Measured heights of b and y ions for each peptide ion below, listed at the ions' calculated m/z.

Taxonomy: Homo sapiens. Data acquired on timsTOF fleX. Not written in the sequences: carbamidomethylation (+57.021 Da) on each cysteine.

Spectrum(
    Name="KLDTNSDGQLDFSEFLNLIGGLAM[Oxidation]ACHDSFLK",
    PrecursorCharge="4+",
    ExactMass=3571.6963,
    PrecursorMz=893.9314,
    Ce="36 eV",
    ions=[(768.3709, 100, "y14^2+"), (598.2654, 95, "y10^2+"), (1019.4918, 89, "b18^2+"), (480.2251, 86, "b9^2+"), (1072.5270, 84, "b10"), (849.3863, 79, "b15^2+"), (489.2291, 71, "y8^2+"), (594.2806, 64, "b11^2+"), (959.4429, 54, "b9"), (1076.5319, 53, "y19^2+"), (881.9344, 48, "y16^2+"), (938.4764, 42, "y17^2+"), (1187.5538, 38, "b11"), (1251.0956, 35, "y22^2+"), (711.8289, 34, "y13^2+"), (1012.0106, 29, "y18^2+")]
)

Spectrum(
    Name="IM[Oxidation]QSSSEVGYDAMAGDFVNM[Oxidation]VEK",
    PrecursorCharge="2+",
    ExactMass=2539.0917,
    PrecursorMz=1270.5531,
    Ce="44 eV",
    ions=[(997.4659, 100, "y8"), (389.1853, 91, "b3"), (1054.4874, 84, "y9"), (636.3021, 81, "y5"), (375.2238, 74, "y3"), (882.4390, 71, "y7"), (779.3240, 62, "b7"), (935.4139, 53, "b9"), (878.3924, 45, "b8"), (1098.4772, 36, "b10"), (1125.5245, 33, "y10"), (1486.6189, 17, "b14")]
)

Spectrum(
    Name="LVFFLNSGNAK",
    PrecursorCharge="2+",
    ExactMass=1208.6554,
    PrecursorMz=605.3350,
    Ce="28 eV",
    ions=[(997.5101, 100, "y9"), (703.3734, 49, "y7"), (590.2892, 48, "y6"), (821.4556, 45, "b7"), (850.4418, 42, "y8"), (507.2966, 37, "b4"), (620.3807, 34, "b5"), (360.2282, 23, "b3"), (1063.5571, 20, "b10")]
)

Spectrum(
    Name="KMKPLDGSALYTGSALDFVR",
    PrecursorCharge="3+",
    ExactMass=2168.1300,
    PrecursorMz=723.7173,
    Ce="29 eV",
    ions=[(653.3472, 100, "b12^2+"), (564.7878, 53, "y10^2+"), (864.4574, 50, "y8"), (681.8579, 47, "b13^2+"), (602.8234, 47, "b11^2+"), (998.0164, 39, "b19^2+"), (891.4570, 34, "y17^2+"), (521.2917, 34, "b10^2+"), (725.3740, 33, "b14^2+"), (1041.5762, 33, "b10"), (649.3668, 30, "y5"), (536.2827, 29, "y4"), (1241.6525, 29, "y11"), (483.2562, 28, "y9^2+"), (598.3745, 28, "b5"), (1128.5684, 28, "y10"), (720.4039, 27, "y6"), (874.9480, 27, "b17^2+"), (421.2558, 26, "y3"), (388.2377, 26, "b3"), (760.8925, 26, "b15^2+"), (965.5051, 24, "y9"), (807.4359, 20, "y7"), (817.4346, 19, "b16^2+"), (928.4921, 18, "b9"), (857.4550, 16, "b8"), (770.4229, 11, "b7"), (1362.7086, 6, "b13"), (713.4014, 4, "b6"), (1204.6394, 4, "b11")]
)

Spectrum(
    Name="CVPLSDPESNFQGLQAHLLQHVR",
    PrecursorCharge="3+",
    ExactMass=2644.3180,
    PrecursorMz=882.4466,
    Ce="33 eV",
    ions=[(672.3021, 100, "b6"), (1193.6167, 77, "y21^2+"), (1045.0323, 75, "y18^2+"), (470.2432, 71, "b4"), (987.5189, 61, "y17^2+"), (557.2752, 51, "b5"), (1101.6276, 41, "y9"), (985.4295, 16, "b9")]
)

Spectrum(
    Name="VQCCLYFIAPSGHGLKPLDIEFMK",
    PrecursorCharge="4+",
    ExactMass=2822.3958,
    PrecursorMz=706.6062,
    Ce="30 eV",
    ions=[(661.2796, 100, "b5"), (834.9425, 75, "y15^2+"), (870.4611, 52, "y16^2+"), (1000.5374, 49, "y18^2+"), (496.7597, 49, "y8^2+"), (971.4114, 42, "b7"), (927.0031, 39, "y17^2+"), (742.9001, 37, "y13^2+"), (425.2217, 35, "y3"), (824.3430, 35, "b6"), (992.5121, 32, "y8"), (786.4161, 27, "y14^2+"), (1082.0690, 27, "y19^2+"), (1120.6071, 23, "y9"), (1290.7126, 22, "y11"), (388.1649, 18, "b3"), (554.2643, 16, "y4"), (895.4594, 13, "y7"), (667.3484, 11, "y5"), (1084.4955, 9, "b8"), (548.1956, 5, "b4")]
)

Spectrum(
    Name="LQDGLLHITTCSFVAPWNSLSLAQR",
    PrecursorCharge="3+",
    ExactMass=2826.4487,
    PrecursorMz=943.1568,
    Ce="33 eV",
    ions=[(586.3146, 100, "y10^2+"), (793.4058, 61, "b14^2+"), (828.9243, 52, "b15^2+"), (621.8331, 43, "y11^2+"), (671.3673, 41, "y12^2+"), (888.4897, 34, "y8"), (527.2824, 33, "b5"), (743.8716, 33, "b13^2+"), (969.4805, 33, "y17^2+"), (1242.6589, 33, "y11"), (744.9016, 30, "y13^2+"), (374.2146, 27, "y3"), (640.3665, 25, "b6"), (991.5571, 24, "b9"), (1327.1758, 22, "b24^2+"), (1127.5699, 21, "b20^2+"), (1293.6603, 21, "y23^2+"), (1171.6218, 21, "y10"), (774.4468, 20, "y7"), (487.2987, 19, "y4"), (1027.5118, 19, "b18^2+"), (670.3373, 18, "b12^2+"), (574.3307, 16, "y5"), (687.4148, 16, "y6"), (1486.7358, 9, "b13"), (1263.1465, 4, "b23^2+")]
)

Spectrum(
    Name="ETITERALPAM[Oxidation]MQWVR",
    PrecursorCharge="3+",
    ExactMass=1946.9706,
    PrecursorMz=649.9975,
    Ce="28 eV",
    ions=[(517.7491, 100, "y8^2+"), (615.3134, 94, "b11^2+"), (719.3657, 77, "y5"), (887.4368, 77, "b15^2+"), (744.8629, 70, "b13^2+"), (801.4101, 53, "b7"), (457.7507, 44, "b8^2+"), (1034.4910, 43, "y8"), (914.4942, 12, "b8"), (1147.5751, 12, "y9")]
)

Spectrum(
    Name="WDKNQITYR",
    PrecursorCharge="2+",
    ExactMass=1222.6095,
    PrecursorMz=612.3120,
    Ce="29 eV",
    ions=[(430.2085, 100, "b3"), (1037.5375, 84, "y8"), (794.4155, 78, "y6"), (785.3940, 66, "b6"), (1049.5051, 63, "b8"), (922.5105, 57, "y7"), (439.2299, 50, "y3"), (886.4418, 47, "b7"), (544.2514, 44, "b4"), (680.3726, 41, "y5"), (552.3140, 34, "y4")]
)

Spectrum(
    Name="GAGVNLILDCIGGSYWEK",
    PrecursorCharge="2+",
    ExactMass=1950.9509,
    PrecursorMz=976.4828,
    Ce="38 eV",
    ions=[(625.3668, 100, "b7"), (1126.5925, 87, "b11"), (738.4509, 85, "b8"), (1214.5146, 75, "y10"), (712.3301, 73, "y5"), (769.3515, 67, "y6"), (1099.4877, 67, "y9"), (276.1554, 56, "y2"), (512.2827, 56, "b6"), (1183.6140, 49, "b12"), (826.3730, 48, "y7"), (853.4778, 48, "b9"), (939.4570, 42, "y8"), (625.2980, 37, "y4"), (462.2347, 15, "y3"), (1327.5988, 12, "y11"), (1440.6827, 12, "y12")]
)

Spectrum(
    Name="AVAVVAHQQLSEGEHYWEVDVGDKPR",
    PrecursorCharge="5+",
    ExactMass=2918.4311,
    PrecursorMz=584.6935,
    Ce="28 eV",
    ions=[(953.4658, 100, "b17^2+"), (515.2936, 99, "y4"), (400.2667, 93, "y3"), (336.1954, 91, "y6^2+"), (393.7089, 83, "y7^2+"), (671.3835, 83, "y6"), (843.8972, 80, "y14^2+"), (750.8651, 76, "y12^2+"), (341.2183, 72, "b4"), (885.4789, 71, "y8"), (1136.5350, 68, "y19^2+"), (682.3357, 65, "y11^2+"), (786.4105, 56, "y7"), (951.9345, 52, "y16^2+"), (1363.6641, 44, "y11"), (572.3151, 29, "y5"), (1200.6007, 24, "y10"), (1014.5214, 13, "y9")]
)